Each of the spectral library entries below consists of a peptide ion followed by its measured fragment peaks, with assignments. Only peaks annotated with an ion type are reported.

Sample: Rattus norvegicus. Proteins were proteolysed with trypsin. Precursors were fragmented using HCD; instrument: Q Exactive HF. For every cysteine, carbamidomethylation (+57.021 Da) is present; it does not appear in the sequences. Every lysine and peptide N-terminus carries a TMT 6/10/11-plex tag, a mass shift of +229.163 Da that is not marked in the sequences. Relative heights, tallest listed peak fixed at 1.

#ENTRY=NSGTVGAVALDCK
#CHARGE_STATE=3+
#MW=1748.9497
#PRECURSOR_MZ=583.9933
mass|Relative|label
230.171|1.000|whole tag
376.276|0.629|y1
536.310|0.176|y2
589.314|0.069|b4
651.334|0.228|y3
745.401|0.225|b6
764.415|0.082|y4
788.445|0.110|a7
816.444|0.302|b7
835.467|0.101|y5
915.511|0.070|b8
Conf.: almost certain

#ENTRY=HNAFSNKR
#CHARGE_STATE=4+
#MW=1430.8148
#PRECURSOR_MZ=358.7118
mass|Relative|label
110.072|0.900|imm. H
112.087|0.204|imm. R-NH3
120.081|0.275|imm. F
158.093|0.195|y1-NH3
175.119|1.000|y1
184.118|0.096|b1 2+
230.171|0.565|whole tag
241.139|0.144|b2 2+
367.229|0.543|b1
440.767|0.227|y5 2+
476.288|0.098|y6 2+
481.272|0.100|b2
533.310|0.072|y7 2+
Conf.: highly likely